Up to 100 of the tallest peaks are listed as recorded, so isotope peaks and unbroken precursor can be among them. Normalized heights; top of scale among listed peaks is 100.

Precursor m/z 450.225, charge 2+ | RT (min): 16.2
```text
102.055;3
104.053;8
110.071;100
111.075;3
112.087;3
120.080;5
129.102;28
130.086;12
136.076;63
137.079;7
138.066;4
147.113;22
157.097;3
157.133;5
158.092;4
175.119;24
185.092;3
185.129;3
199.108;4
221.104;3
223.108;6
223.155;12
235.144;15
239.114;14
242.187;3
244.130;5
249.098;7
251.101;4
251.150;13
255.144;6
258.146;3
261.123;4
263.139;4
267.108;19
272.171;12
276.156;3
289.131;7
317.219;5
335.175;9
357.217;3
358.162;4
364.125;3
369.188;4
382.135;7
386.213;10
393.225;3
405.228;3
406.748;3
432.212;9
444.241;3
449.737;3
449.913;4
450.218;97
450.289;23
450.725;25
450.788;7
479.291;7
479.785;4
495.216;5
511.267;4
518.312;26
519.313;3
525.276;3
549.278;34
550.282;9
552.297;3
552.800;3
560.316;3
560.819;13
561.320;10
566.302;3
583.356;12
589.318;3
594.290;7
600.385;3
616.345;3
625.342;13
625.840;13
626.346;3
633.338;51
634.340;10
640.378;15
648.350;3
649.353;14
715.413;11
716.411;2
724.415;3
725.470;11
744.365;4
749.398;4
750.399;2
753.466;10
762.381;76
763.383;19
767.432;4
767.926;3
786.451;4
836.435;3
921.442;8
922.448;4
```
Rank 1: HEDLVMR (confident)
Theoretical neutral mass: 898.4331 Da
Matched intensity: 37%
Precursor neutral mass: 898.435 Da
Specificity: one end was not made by the enzyme
What each peak is:
E immonium: 102.055
M immonium: 104.053
H immonium: 110.071
H immonium iso1: 111.075
R-NH3 immonium: 112.087
y1-NH3: 158.092
y1: 175.119
a2: 239.114
b2-H2O: 249.098
b2: 267.108
y2-NH3: 289.131
EDL internal: 358.162
b3-H2O: 364.125
b3: 382.135
y3: 405.228
b4: 495.216
y4: 518.312
y4 iso1: 519.313
b5: 594.290
y5: 633.338
y5 iso1: 634.340
y6-H2O: 744.365
y6: 762.381
y6 iso1: 763.383

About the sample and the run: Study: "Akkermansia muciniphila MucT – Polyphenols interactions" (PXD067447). The origin of the sample is Akkermansia muciniphila ATCC BAA-835. Recorded for this sample: strain: MucT (ATCC BAA-835); material: cells; medium: basal medium; treatment: vehicle control; time: 12 h. The protease here was trypsin. Fragment spectra were generated by HCD and measured on Orbitrap Exploris 480.